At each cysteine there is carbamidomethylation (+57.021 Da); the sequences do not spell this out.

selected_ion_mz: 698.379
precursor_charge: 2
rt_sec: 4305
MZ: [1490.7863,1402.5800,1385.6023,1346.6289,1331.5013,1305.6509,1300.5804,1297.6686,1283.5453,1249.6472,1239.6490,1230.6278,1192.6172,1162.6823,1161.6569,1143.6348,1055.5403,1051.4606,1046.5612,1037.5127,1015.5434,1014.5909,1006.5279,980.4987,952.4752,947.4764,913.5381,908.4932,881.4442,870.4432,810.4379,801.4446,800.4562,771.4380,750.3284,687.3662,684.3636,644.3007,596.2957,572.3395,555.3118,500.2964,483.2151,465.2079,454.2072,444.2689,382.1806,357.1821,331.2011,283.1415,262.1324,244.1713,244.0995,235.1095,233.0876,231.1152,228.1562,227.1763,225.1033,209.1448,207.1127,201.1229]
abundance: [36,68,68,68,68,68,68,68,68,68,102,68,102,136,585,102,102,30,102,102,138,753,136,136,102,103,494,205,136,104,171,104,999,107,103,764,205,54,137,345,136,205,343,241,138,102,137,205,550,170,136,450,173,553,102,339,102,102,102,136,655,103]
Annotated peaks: 331.2011 [y3], 572.3395 [y5], 687.3662 [y6], 800.4562 [y7], 913.5381 [y8], 1014.5909 [y9], 1161.6569 [y10], 235.1095 [b2], 382.1806 [b3], 483.2151 [b4], 952.4752 [b8], 1249.6472 [b11], 555.3118 [y5-NH3], 1143.6348 [y10-H2O], 465.2079 [b4-H2O], 207.1127 [a2], 201.1229 [int. IS], 227.1763 [int. LL]
Best match: AYFTLLDQISPK [very high]
Modifications: none | Elemental formula: C66H102N14O19 | Monoisotopic mass: 1394.7446 Da | Share of listed intensity explained: 56% | Organism: Oncorhynchus mykiss | Observed mass: 1394.743 Da | Stretches of unproven order: A1-Y2, S10-P11

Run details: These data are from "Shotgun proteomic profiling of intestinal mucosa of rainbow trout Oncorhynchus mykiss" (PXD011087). Source organism: Oncorhynchus mykiss. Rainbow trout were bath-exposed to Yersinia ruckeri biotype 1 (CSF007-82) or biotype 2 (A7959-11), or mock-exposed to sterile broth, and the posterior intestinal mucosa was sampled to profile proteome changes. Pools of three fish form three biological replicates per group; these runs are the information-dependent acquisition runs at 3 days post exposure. Recorded for this sample: material: posterior intestinal mucosa; treatment: Yersinia ruckeri biotype 2 (A7959-11) bath exposure; time: 3 days post exposure; extract: FASP tryptic digest. Digestion was done with trypsin. Instrument = TripleTOF 5600.